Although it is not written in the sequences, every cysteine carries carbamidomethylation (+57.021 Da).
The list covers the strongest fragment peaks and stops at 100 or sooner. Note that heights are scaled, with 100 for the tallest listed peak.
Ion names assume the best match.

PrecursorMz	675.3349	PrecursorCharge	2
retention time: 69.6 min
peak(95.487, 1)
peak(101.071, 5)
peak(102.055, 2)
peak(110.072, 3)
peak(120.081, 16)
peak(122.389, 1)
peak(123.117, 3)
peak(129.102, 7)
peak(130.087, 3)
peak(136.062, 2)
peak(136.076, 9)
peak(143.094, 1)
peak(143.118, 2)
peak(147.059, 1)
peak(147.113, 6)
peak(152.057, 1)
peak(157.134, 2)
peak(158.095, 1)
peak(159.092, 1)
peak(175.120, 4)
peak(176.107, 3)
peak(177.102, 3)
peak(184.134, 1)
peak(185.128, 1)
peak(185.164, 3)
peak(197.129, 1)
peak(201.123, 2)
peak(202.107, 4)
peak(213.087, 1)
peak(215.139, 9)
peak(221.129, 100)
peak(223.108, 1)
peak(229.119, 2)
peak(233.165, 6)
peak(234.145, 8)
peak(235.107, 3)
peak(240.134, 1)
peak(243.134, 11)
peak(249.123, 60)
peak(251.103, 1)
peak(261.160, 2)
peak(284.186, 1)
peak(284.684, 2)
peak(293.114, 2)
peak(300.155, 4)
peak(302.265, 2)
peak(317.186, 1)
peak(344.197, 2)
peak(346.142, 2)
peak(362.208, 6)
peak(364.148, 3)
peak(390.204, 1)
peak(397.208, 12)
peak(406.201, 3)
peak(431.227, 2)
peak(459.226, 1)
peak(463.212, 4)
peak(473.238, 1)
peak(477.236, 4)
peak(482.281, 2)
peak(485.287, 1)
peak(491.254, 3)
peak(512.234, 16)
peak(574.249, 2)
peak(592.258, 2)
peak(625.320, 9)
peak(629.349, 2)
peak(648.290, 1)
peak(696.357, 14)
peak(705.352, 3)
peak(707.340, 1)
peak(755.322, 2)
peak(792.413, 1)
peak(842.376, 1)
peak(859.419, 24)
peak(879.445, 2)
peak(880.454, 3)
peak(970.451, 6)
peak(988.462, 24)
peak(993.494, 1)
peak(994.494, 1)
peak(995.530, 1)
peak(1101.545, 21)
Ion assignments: [(221.13, "a2"), (249.12, "b2"), (859.42, "y7"), (988.46, "y8"), (1101.55, "y9"), (120.08, "imm. F"), (512.23, "y4"), (696.36, "y6"), (397.21, "y3"), (243.13, "int IE"), (625.32, "y5"), (215.14, "int IE-CO"), (136.08, "imm. Y"), (234.15, "y2"), (129.10, "y1-H2O"), (362.21, "b3"), (147.11, "y1"), (970.45, "y8-H2O"), (233.17, "int FI-CO"), (477.24, "int IEYA"), (300.16, "int AID"), (364.15, "int EYA"), (406.20, "int IEY"), (130.09, "y1-NH3"), (235.11, "int YA"), (491.25, "b4"), (261.16, "int FI"), (102.06, "imm. E"), (201.12, "int ID-CO"), (157.13, "int AI-CO"), (293.11, "int EY"), (346.14, "int EYA-H2O"), (229.12, "int ID"), (344.20, "b3-H2O"), (390.20, "int FIE"), (251.10, "int YS"), (223.11, "int YS-CO"), (707.34, "b6-H2O"), (473.24, "b4-H2O"), (185.13, "int AI")]
Possible peptides:
* TFIEYAIDYSK (99%)
PTMs: none; Calculated monoisotopic mass: 1348.6551 Da; Error: +0.1 ppm; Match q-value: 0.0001; Protein match: Enoyl-(Acyl carrier protein) reductase (Esi_0036_0144, D8LLF7); Position in protein: 297-307; Measured neutral mass: 1348.655 Da

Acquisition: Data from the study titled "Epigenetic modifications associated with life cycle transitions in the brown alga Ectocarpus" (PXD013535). Species of origin: Ectocarpus siliculosus. The sample: strain: Ec32; material: histones from isolated nuclei; extract: acid-extracted histones, SDS-PAGE gel band, protease digest. Protein digestion was performed with trypsin. MS/MS on Q Exactive HF-X, fragmentation by HCD.